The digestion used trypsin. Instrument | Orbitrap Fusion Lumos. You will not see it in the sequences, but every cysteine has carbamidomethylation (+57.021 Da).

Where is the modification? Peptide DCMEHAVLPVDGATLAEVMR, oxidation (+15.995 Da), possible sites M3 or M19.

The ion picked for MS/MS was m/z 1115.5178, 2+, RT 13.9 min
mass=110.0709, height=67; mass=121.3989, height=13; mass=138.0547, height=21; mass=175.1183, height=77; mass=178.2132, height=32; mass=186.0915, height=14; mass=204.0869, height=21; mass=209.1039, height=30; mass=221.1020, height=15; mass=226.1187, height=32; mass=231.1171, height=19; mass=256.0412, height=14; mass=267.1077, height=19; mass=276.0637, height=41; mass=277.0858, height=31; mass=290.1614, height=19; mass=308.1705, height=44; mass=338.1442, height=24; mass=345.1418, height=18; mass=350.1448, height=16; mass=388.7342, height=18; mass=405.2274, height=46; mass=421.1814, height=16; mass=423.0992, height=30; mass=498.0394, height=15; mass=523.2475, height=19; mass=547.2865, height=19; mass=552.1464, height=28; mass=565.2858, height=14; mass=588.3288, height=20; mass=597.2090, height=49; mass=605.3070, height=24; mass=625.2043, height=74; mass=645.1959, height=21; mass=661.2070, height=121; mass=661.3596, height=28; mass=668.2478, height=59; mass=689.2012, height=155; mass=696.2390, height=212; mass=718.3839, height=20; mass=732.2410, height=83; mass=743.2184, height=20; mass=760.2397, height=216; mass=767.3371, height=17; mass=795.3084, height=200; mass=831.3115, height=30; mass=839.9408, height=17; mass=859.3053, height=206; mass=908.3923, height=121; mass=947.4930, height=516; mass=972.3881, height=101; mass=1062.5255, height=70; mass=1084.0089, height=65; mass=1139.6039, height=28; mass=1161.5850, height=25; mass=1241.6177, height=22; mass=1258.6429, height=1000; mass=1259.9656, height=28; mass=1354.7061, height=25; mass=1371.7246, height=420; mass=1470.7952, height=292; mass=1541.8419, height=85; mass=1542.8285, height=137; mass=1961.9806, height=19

The ions y9 at 947.4930, y12 at 1258.6429 and y13 at 1371.7246 fit M3 and not M19. The modification is located at M3, i.e. DCM[Oxidation]EHAVLPVDGATLAEVMR.

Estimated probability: 99%
Ions assigned: 110.0709: Imm-H; 175.1183: y1; 209.1039: internal-HA; 231.1171: internal-VM; 267.1077: internal-EH; 276.0637: b2; 277.0858: internal-M[Oxidation]E; 308.1705: internal-HAV; 338.1442: internal-EHA; 345.1418: internal-DGAT; 405.2274: y3; 423.0992: b3; 523.2475: y10-NH3++; 552.1464: b4; 605.3070: y5; 625.2043: b5-CH4SO; 661.2070: a5; 689.2012: b5; 696.2390: b6-CH4SO; 718.3839: y6; 732.2410: a6; 760.2397: b6; 795.3084: b7-CH4SO; 831.3115: a7; 839.9408: y16++; 859.3053: b7; 908.3923: b8-CH4SO; 947.4930: y9; 972.3881: b8; 1062.5255: y10; 1161.5850: y11; 1241.6177: y12-NH3; 1258.6429: y12; 1354.7061: y13-NH3; 1371.7246: y13; 1470.7952: y14; 1541.8419: y15